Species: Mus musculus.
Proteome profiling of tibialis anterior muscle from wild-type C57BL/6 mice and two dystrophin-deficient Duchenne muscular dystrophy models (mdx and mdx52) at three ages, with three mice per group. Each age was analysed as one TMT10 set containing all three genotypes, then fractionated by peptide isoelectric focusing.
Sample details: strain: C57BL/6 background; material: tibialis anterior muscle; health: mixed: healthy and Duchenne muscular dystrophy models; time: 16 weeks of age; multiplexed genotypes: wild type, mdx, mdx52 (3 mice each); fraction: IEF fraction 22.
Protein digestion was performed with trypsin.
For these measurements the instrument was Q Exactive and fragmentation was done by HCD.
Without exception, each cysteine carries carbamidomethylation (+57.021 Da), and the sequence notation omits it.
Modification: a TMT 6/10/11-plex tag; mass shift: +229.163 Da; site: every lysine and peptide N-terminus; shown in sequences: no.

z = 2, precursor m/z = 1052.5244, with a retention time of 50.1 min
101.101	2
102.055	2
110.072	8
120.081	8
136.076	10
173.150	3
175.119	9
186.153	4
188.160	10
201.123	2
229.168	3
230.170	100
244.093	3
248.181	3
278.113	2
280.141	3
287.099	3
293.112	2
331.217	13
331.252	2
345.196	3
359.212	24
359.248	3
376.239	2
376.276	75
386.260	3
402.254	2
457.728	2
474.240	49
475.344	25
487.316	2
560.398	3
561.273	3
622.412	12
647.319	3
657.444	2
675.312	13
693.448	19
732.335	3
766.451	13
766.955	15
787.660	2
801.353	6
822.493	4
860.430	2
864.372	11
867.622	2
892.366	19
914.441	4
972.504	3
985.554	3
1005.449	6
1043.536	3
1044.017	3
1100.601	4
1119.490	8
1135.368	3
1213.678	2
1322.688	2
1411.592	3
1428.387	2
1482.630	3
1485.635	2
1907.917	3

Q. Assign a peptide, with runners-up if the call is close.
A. EDSNGCINYEAFVK (0.99)

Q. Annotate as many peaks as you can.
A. {"y1 +K": 376.276, "y2 +V": 475.344, "y3 +F": 622.412, "y4 +A": 693.448, "y5 +E": 822.493, "y6 +Y": 985.554, "b1 +E": 359.212, "b2 +D": 474.240, "b3 +S": 561.273, "b4 +N": 675.312, "b5 +G": 732.335, "b6 +C": 892.366, "b7 +I": 1005.449, "b8 +N": 1119.490, "b10 +YE": 1411.592, "b11 +A": 1482.630, "y1-NH3": 359.248, "a1": 331.217, "a4": 647.319, "a6": 864.372, "parent-NH3²⁺": 1044.017, "internal NY": 278.113, "internal YE": 293.112, "imm. E": 102.055, "imm. F": 120.081, "imm. Y": 136.076, "intact tag": 230.170}

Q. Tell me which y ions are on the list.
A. y1, y2, y3, y4, y5 and y6.